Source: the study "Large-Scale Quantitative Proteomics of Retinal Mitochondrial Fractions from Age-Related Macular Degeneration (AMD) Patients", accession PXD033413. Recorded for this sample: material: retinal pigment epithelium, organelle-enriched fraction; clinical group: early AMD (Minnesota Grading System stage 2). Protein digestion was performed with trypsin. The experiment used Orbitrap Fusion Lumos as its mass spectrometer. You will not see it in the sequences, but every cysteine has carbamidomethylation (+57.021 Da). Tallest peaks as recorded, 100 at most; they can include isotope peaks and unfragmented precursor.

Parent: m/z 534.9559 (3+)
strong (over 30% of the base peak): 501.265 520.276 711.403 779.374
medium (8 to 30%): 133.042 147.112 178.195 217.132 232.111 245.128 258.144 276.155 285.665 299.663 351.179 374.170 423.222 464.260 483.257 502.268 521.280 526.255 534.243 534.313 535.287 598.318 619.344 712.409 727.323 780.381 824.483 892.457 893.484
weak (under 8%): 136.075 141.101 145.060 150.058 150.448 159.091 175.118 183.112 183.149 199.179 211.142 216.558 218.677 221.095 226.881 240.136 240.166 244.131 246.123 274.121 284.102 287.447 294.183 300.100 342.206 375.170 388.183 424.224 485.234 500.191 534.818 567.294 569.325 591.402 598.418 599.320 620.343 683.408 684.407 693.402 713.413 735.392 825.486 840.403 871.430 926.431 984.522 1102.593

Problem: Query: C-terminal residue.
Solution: K, that is, lysine.

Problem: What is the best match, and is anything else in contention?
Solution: SGDKIPLLCVPFEK
Reliability: 99%

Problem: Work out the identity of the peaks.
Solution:
mz,ion
133.042,Imm-C(cam)
145.060,b2
147.112,y1
183.149,internal IP-CO
211.142,internal IP
217.132,internal PF-CO
244.131,internal DK
245.128,internal PF
258.144,y2-H2O
274.121,internal LC
276.155,y2
299.663,b6^2+
374.170,internal PFE
375.170,internal PFE iso1
388.183,b4
423.222,y3
424.224,y3 iso1
483.257,b5-H2O
501.265,b5
502.268,y4-H2O
520.276,y4
521.280,y4 iso1
598.318,b6
599.320,b6 iso1
619.344,y5
620.343,y5 iso1
683.408,a7
684.407,a7 iso1
711.403,b7
712.409,b7 iso1
713.413,b7 iso2
779.374,y6
780.381,y6 iso1
824.483,b8
825.486,b8 iso1
892.457,y7
984.522,b9
1102.593,y9

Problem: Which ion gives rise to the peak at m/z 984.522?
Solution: m/z: 984.522 | Ion: b9 | Description: the first 9 residues (SGDKIPLLC), charge 1+

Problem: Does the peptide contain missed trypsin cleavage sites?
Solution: 1 left uncut: after K4.